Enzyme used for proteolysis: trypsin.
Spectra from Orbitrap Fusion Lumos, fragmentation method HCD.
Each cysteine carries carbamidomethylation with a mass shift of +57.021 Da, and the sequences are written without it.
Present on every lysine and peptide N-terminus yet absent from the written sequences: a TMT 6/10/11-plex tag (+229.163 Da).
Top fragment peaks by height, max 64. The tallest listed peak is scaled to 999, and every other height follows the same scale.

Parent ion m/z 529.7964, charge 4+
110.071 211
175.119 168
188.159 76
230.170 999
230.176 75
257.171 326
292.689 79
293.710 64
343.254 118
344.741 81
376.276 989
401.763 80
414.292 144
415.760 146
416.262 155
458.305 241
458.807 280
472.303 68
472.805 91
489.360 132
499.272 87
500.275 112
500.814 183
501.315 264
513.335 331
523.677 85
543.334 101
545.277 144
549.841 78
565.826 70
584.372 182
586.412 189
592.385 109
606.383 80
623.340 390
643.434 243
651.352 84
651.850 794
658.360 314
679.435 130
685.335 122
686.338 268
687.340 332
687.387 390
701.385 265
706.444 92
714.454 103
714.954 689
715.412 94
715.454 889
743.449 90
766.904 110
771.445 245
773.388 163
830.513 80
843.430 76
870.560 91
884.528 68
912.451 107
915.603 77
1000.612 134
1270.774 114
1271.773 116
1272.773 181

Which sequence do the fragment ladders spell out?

Taking the precursor at m/z 529.7964 with its charge of 4+, we get a neutral mass of 2115.156 Da.

We read the y series from the C-terminus, starting from water plus a proton (19.018):
y1 376.276: +357.258 = K(+229.16)
y2 513.335: +137.059 = H
y3 584.372: +71.037 = A
y4 715.412: +131.040 = M
Whole peptide (MH+) minus the last y ion: 1400.75 = a stretch that the mass alone does not identify

b fragments, read from the N-terminus, starting with one proton (1.007):
b1 343.254: +342.247 = L/I with the terminal +229.16
b2 414.292: +71.038 = A
b3 543.334: +129.042 = E
b4 658.360: +115.026 = D
b5 773.388: +115.028 = D

Across the two ladders, b 773.388 to the complement of y 715.412: 628.37 = a stretch that the mass alone does not identify

Combined: LAEDD[628.37]MAHK. These steps give only the mass of each gap. L is written for L/I.

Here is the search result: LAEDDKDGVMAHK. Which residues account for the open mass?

Gap 628.37 -> K[TMT6plex]DGV (628.375)
The whole peptide comes to 2115.160 Da, against 2115.156 measured.

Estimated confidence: firm, 99%
Peak identities: intact tag = 230.170 | y1 = 376.276 | b8^2 = 651.850 | b7^2 = 623.340 | y2 = 513.335 | y2^2 = 257.171 | b4 = 658.360 | b9^2 = 701.385 | H immonium = 110.071 | y3 = 584.372 | b5 = 773.388 | b2 = 414.292 | b1 = 343.254 | b10^2 = 766.904 | b3 = 543.334 | y4 = 715.412 | y3^2 = 292.689 | y11-NH3^2 = 843.430 | b6^2 = 565.826
Further peaks fit a co-eluting peptide: KEGGLGPLK, 3+, precursor 529.35. Ions: y2 = 489.360 | y3 = 586.412 | y4 = 643.434 | b4 = 830.513 | y7 = 870.560